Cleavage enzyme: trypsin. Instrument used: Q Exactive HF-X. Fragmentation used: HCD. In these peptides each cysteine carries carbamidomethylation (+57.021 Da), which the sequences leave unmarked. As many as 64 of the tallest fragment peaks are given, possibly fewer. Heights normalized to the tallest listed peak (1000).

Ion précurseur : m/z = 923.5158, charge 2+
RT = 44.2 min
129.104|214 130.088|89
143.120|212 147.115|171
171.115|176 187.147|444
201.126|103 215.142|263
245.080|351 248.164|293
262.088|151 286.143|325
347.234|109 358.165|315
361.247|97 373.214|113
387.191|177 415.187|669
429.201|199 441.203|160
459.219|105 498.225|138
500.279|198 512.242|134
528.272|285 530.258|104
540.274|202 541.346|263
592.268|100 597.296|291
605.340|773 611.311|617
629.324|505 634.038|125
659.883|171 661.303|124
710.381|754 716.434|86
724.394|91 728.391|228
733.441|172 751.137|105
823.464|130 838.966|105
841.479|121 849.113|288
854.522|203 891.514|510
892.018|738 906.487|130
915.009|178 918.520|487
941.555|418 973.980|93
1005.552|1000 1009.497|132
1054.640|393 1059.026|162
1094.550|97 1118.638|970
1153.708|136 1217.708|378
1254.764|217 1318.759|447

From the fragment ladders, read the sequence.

The 2+ precursor at m/z 923.5158 corresponds to a neutral mass of 1845.017 Da.

y ladder, read from the C-terminal end, beginning with water plus a proton (19.018):
y1 147.115: +128.097 = K
y2 248.164: +101.049 = T
y3 361.247: +113.083 = L/I
y5 605.340: +244.093 = maybe M(+15.99) + P; order not shown
y6 733.441: +128.101 = K
y8 918.520: +185.079 = maybe A + N, or G + Q; order not shown
y9 1005.552: +87.032 = S
y10 1118.638: +113.086 = L/I
y11 1217.708: +99.070 = V
y12 1318.759: +101.051 = T
Gap from the last y ion to MH+: 527.27 = a gap (residues unknown)

In the b series, reading runs from the N-terminus and begins at a proton (1.007):
b2 171.115: +170.108 = maybe A + V, or G + L/I; order not shown
b3 286.143: +115.028 = D
b4 415.187: +129.044 = E
b5 528.272: +113.085 = L/I
b6 629.324: +101.052 = T
b7 728.391: +99.067 = V
b8 841.479: +113.088 = L/I

From these steps alone: [gap 170.108]DELTVLS[gap 185.079]K[gap 244.093]LTK. L = Leu or Ile.

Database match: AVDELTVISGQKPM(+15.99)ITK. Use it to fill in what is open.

170.108 = AV (calculated 170.106)
185.079 = GQ (calculated 185.080)
244.093 = PM(+15.99) (calculated 244.088)
Its calculated mass is 1844.992 Da, and the precursor gives 1845.017.

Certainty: secure
Annotation: 129.10 = y1-H2O; 130.09 = y1-NH3; 143.12 = a2; 147.12 = y1; 171.12 = b2; 187.15 = int. LT-CO; 201.13 = int. TV; 215.14 = int. LT; 245.08 = int. DE; 248.16 = y2; 286.14 = b3; 358.17 = int. DEL; 361.25 = y3; 387.19 = a4; 415.19 = b4; 500.28 = a5; 528.27 = b5; 605.34 = y5; 611.31 = b6-H2O; 629.32 = b6; 659.88 = y12++; 710.38 = b7-H2O; 728.39 = b7; 733.44 = y6; 823.46 = b8-H2O; 841.48 = b8; 854.52 = y8-CH4SO; 891.51 = parent-CH4SO++; 892.02 = parent-CH4SO++ M+1; 915.01 = parent-NH3++; 918.52 = y8; 941.56 = y9-CH4SO; 1005.55 = y9; 1054.64 = y10-CH4SO; 1118.64 = y10; 1153.71 = y11-CH4SO; 1217.71 = y11; 1254.76 = y12-CH4SO; 1318.76 = y12